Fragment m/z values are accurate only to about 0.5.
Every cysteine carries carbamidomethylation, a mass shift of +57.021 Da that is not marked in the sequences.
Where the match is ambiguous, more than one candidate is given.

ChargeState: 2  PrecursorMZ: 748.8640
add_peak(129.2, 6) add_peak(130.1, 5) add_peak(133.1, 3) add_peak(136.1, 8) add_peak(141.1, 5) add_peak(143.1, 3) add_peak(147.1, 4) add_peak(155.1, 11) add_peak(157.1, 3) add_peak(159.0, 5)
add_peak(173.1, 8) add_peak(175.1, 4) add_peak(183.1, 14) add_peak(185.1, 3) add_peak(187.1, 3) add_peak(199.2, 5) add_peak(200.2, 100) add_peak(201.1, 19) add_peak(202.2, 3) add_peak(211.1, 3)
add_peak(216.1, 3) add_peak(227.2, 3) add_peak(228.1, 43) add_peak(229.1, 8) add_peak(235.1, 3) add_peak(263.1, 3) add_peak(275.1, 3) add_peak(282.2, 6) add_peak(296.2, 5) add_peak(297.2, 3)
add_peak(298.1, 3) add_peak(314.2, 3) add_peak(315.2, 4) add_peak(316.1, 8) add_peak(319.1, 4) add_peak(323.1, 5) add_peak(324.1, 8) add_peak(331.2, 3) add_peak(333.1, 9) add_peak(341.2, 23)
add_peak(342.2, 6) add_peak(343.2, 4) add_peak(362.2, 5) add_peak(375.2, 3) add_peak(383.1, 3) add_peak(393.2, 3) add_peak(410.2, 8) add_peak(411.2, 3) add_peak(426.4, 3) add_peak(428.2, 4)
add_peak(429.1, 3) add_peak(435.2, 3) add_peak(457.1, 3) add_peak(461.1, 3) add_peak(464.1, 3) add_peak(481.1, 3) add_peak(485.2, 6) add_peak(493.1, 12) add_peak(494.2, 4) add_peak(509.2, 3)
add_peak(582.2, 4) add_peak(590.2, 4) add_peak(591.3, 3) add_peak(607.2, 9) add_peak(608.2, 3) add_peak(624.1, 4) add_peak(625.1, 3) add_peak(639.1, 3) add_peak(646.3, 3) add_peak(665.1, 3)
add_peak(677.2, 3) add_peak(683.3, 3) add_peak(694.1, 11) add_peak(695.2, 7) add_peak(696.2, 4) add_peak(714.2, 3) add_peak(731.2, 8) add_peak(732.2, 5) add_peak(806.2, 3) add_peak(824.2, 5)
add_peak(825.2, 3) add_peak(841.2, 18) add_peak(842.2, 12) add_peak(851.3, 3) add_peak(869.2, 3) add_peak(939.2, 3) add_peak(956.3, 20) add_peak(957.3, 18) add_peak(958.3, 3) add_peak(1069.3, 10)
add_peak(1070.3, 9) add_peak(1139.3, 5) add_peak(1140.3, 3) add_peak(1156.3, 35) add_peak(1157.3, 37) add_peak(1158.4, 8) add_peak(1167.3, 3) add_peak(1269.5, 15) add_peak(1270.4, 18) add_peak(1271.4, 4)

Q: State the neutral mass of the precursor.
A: It is 1495.713 Da, since (m/z − 1.00728) × 2 gives that value.

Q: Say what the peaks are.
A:
| m/z | ion |
|---|---|
| 147.1 | y1+ |
| 159.0 | imm. W |
| 200.2 | a2+ |
| 211.1 | b2-NH3+ |
| 228.1 | b2+ |
| 315.2 | y2-H2O+ |
| 316.1 | y2-NH3+ |
| 323.1 | b3-H2O+ |
| 324.1 | b3-NH3+ |
| 333.1 | y2+ |
| 341.2 | b3+ |
| 410.2 | b4-H2O+ |
| 428.2 | b4+ |
| 493.1 | y3+ |
| 494.2 | y3+ isotope |
| 590.2 | y4-NH3+ |
| 607.2 | y4+ |
| 608.2 | y4+ isotope |
| 677.2 | y5-NH3+ |
| 694.1 | y5+ |
| 841.2 | y6+ |
| 842.2 | y6+ isotope |
| 956.3 | y7+ |
| 1069.3 | y8+ |
| 1139.3 | y9-NH3+ |
| 1140.3 | y9-NH3+ isotope |
| 1156.3 | y9+ |
| 1269.5 | y10+ |

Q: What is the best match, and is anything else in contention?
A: NLISIDFSNCWK (99%)